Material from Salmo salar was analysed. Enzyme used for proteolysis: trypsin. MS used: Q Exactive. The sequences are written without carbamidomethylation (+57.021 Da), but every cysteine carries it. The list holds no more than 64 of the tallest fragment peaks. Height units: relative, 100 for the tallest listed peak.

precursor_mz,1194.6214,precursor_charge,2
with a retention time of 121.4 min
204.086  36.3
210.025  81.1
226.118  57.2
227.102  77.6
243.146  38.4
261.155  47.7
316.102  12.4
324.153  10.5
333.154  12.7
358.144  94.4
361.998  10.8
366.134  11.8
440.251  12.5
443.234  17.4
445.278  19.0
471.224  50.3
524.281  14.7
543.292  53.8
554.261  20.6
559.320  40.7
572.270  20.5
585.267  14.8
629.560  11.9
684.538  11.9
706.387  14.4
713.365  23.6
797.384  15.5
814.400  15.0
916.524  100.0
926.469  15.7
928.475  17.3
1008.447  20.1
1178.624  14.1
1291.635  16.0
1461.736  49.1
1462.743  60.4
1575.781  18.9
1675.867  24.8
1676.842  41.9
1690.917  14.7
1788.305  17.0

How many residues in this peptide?
21 residues in total.

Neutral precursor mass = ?
2387.228 Da, from (m/z − 1.00728) × 2.

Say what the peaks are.
916.524 y8; 358.144 PEM internal; 1462.743 y13+i; 226.118 b2-NH3; 543.292 PIFNA internal; 471.224 PEMI internal; 1461.736 y13; 261.155 y2; 559.320 y5; 243.146 b2; 1675.867 y15; 713.365 b6; 445.278 y4; 1291.635 y11; 797.384 b7-NH3; 706.387 y6; 333.154 FNA internal

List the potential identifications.
KNPEMITIGIDMEPIFNAINK
Est. probability: 0.99
Also possible: nothing close

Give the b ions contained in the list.
b2 and b6.

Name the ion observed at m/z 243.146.
Peak at m/z 243.146, assigned b2: the first 2 residues (KN), charge 1+.

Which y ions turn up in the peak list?
y2, y4, y5, y6, y8, y11, y13 and y15.

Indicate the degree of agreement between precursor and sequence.
Compared with the calculated m/z (1194.6187), the error amounts to +2.2 ppm.